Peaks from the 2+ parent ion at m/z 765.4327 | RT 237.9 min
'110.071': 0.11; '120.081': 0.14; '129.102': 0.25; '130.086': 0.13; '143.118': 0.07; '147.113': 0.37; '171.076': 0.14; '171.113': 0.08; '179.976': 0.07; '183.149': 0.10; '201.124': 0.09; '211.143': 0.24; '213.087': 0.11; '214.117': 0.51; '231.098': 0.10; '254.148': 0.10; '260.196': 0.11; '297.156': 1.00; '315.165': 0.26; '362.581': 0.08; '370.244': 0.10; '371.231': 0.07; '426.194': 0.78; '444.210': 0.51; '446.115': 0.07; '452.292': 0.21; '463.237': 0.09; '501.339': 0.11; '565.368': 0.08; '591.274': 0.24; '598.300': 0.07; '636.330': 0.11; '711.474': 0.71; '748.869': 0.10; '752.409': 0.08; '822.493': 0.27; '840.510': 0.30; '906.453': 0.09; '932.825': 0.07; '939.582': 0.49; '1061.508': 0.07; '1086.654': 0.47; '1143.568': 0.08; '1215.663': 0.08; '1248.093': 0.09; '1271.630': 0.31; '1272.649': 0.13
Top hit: [+43.0058]-GLTEFVEPIIQIK
Match confidence: 99%
Chemical formula: C71H116N16O21 | Calculated mass: 1528.8501 Da | Share of listed intensity explained: 76% | Species: Homo sapiens | Precursor neutral mass: 1528.851 Da
Peak annotations: y1 = 147.113, y2 = 260.196, y4 = 501.339, y6 = 711.474, y7 = 840.510, y8 = 939.582, y9 = 1086.654, b2 = 214.117, b3 = 315.165, b4 = 444.210, b5 = 591.274, y1-H2O = 129.102, y1-NH3 = 130.086, y3-H2O = 370.244, y3-NH3 = 371.231, y7-H2O = 822.493, b3-H2O = 297.156, b4-H2O = 426.194, internal-PI-CO = 183.149, internal-PI = 211.143, internal-TE-H2O = 213.087, internal-TE = 231.098, internal-PIIQI = 565.368, immonium F = 120.081

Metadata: Taxon: Homo sapiens. enzyme=trypsin. MS2 fragmentation method: HCD.